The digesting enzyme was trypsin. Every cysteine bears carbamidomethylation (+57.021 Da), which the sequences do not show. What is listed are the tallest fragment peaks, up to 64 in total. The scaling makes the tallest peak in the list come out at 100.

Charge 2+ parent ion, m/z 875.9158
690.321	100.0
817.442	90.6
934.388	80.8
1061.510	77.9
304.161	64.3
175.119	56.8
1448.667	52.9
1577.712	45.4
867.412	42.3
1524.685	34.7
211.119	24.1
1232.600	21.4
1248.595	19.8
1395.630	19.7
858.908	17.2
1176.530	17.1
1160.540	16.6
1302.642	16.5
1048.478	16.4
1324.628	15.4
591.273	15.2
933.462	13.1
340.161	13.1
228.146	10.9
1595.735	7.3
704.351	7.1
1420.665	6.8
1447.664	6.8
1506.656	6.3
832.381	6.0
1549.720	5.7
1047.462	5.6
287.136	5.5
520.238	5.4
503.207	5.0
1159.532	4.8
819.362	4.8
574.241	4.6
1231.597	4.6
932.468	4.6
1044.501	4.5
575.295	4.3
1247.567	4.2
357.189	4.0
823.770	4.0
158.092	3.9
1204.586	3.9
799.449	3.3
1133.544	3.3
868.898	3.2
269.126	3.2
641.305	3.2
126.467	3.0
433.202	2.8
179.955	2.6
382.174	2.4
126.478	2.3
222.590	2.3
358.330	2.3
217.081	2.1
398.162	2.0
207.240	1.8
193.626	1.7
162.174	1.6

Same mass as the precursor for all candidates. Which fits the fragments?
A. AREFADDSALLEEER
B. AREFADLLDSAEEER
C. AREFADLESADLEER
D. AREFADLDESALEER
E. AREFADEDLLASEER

The answer is E. b and y ions with a match: 11 for A, 11 for B, 11 for C, 13 for D and 20 for E.

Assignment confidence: 99%
Peaks accounted for: 158.09 y1-NH3, 175.12 y1, 211.12 b2-NH3, 217.08 internal SE, 228.15 b2, 287.14 y2-NH3, 304.16 y2, 340.16 b3-NH3, 357.19 b3, 433.20 y3, 503.21 y4-NH3, 520.24 y4, 574.24 y5-NH3, 575.30 b5, 591.27 y5, 690.32 b6, 704.35 y6, 817.44 y7, 819.36 b7, 867.41 p-NH3 2+, 932.47 y8, 934.39 b8, 1047.46 b9, 1061.51 y9, 1176.53 y10, 1231.60 b11, 1247.57 y11, 1447.66 b13, 1506.66 y13-NH3